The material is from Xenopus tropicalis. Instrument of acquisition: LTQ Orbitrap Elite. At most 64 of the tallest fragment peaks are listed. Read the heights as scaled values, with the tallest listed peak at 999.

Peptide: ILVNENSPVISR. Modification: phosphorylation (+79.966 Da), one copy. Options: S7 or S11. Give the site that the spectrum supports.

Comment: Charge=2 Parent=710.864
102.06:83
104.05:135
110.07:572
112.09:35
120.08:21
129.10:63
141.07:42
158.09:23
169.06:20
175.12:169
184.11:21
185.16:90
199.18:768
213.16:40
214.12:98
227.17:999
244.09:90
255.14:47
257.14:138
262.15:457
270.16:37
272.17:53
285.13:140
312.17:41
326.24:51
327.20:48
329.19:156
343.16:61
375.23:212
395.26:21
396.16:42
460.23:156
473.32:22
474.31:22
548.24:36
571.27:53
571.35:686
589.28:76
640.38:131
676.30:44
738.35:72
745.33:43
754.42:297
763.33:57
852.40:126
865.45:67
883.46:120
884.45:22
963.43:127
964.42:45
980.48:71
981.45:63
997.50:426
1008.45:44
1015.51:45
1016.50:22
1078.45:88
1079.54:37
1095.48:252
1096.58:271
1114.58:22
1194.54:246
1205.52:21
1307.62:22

The evidence from y2 at 262.15, y3 at 375.23 and y5 at 571.35 fits S7 and not S11. The modification is located at S7, i.e. ILVNENS(ph)PVISR.

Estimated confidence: 0.99
Ion assignments: 102.06 immonium E | 112.09 immonium R-NH3 | 158.09 y1-NH3 | 175.12 y1 | 185.16 LV-CO internal | 199.18 a2 | 213.16 LV internal | 214.12 VN internal | 227.17 b2 | 244.09 NE internal | 262.15 y2 | 326.24 b3 | 327.20 LVN internal | 343.16 VNE internal | 375.23 y3 | 474.31 y4 | 548.24 y9++ | 571.35 y5 | 640.38 y6-H3PO4 | 738.35 y6 | 754.42 y7-H3PO4 | 852.40 y7 | 883.46 y8-H3PO4 | 884.45 y8-H3PO4 isotope | 963.43 y8-H2O | 964.42 y8-NH3 | 997.50 y9-H3PO4 | 1078.45 y9-NH3 | 1095.48 y9 | 1096.58 y10-H3PO4 | 1194.54 y10